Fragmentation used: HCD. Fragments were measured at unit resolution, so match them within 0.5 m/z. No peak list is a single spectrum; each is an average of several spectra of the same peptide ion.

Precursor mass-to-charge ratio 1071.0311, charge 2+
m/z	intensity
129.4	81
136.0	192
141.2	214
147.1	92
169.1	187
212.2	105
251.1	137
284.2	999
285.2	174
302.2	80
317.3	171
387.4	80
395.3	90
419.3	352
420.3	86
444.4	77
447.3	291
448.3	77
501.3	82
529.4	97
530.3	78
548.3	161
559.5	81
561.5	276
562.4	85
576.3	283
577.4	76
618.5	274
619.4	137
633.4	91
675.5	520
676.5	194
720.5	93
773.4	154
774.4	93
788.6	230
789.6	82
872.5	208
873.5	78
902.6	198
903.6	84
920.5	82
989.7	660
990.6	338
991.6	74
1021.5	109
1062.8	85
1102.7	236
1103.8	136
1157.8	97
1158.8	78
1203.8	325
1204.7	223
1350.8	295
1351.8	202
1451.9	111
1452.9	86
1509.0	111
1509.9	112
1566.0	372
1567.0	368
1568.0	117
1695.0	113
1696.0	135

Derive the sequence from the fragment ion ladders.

Precursor: m/z 1071.0311; charge: 2+; neutral mass: 2140.048 Da.

Take water plus a proton (19.018) as the start and read the y series from the C-terminus:
y1 147.1: +128.1 = K/Q
y3 317.3: +170.2 = a gap consistent with A + V, or G + L/I
y5 561.5: +244.2 = a gap consistent with D + E, or F + P, or L/I + M, or M(+15.99) + P
y6 618.5: +57.0 = G
y7 675.5: +57.0 = G
y8 788.6: +113.1 = L/I
y9 902.6: +114.0 = N
y10 989.7: +87.1 = S
y11 1102.7: +113.0 = L/I
y12 1203.8: +101.1 = T
y13 1350.8: +147.0 = F
y14 1451.9: +101.1 = T
y15 1509.0: +57.1 = G
y16 1566.0: +57.0 = G
y17 1695.0: +129.0 = E
Taking the last y ion from MH+ leaves 446.1 = unidentified residues

b series | from N-terminus | start H+ (1.007):
b2 169.1: +168.1 = a gap consistent with A + P
b3 284.2: +115.1 = D
b4 447.3: +163.1 = Y
b5 576.3: +129.0 = E
b6 633.4: +57.1 = G

Result: [168.1 Da]DYEGGTFTLSNLGG[244.2 Da][170.2 Da](K/Q), incomplete where a mass is shown. I and L are not distinguished.

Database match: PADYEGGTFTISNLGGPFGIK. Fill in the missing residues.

PA accounts for the 168.1 gap (calc. 168.090).
PF accounts for the 244.2 gap (calc. 244.121).
GI accounts for the 170.2 gap (calc. 170.106).
Its calculated mass is 2140.048 Da, and the precursor gives 2140.048.

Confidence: 99%
Fragment ions: b3 284.2, y10 989.7, y7 675.5, y16 1566.0, y16 13C 1567.0, a4 419.3, y10 13C 990.6, y12 1203.8, y13 1350.8, b4 447.3, b5 576.3, y5 561.5, y6 618.5, y11 1102.7, y8 788.6, y12 13C 1204.7, a2 141.2, y13 13C 1351.8, y9 902.6, y7 13C 676.5, b2 169.1, y3 317.3, a5 548.3, b8-H2O 773.4, y6 13C 619.4, y11 13C 1103.8, y17 13C 1696.0, y17 1695.0, y15 13C 1509.9, y14 1451.9, y15 1509.0, b10-H2O 1021.5, b8-H2O 13C 774.4, y1 147.1, b6 633.4, y14 13C 1452.9, y5 13C 562.4, y9 13C 903.6, y8 13C 789.6, b9-H2O 920.5, b4 13C 448.3, b5 13C 577.4